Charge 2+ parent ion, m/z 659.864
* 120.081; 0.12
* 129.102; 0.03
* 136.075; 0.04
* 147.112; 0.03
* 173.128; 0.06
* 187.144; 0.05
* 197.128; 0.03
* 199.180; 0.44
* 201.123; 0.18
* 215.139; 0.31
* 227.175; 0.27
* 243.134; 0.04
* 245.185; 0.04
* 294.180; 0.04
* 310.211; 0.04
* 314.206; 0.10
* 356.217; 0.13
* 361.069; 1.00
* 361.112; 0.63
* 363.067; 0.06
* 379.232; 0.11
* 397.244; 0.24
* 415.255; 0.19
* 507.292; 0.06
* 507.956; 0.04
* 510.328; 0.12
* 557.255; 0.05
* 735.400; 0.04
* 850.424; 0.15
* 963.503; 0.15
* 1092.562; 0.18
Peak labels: F immonium at 120.081, y_1-H2O+ at 129.102, y_1+ at 147.112, a_2+ at 199.180, b_2+ at 227.175, y_2+ at 294.180, b_3+ at 356.217, y_4+ at 507.292, y_6+ at 735.400, y_7+ at 850.424, y_8+ at 963.503, y_9+ at 1092.562
Assignment: LLEIDIDNVFK, confident, 99%
Elemental formula: C61H99N13O19
Calculated monoisotopic mass: 1317.7180 Da
Backbone bonds with an ion: 7 of 10
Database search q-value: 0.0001
Protein's organism: Saccharomyces cerevisiae
Residues whose order the peaks leave open: I6-D7, N8-V9

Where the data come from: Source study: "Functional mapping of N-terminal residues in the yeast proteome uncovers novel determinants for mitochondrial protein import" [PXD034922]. Source organism: Saccharomyces cerevisiae. The study tests whether N-terminal acetyltransferases NatA, NatB and NatC bind translating ribosomes that make specific sets of proteins, especially mitochondrial precursors for NatC. Protein A-tagged catalytic subunits (Ard1p, Nat3p, Mak3p) were immunoprecipitated by selective translating ribosome affinity purification, with an untagged strain as control. Co-purified proteins were identified by label-free LC-MS/MS in two independent experiments. Experimental condition: strain: BY4741; material: cells; genotype: NAT3-protein A tagged; treatment: bait Nat3p (NatB); extract: IgG affinity purification of translating ribosomes (sel-TRAP). The digesting enzyme was trypsin. The instrument was Q Exactive, and the fragmentation method was HCD.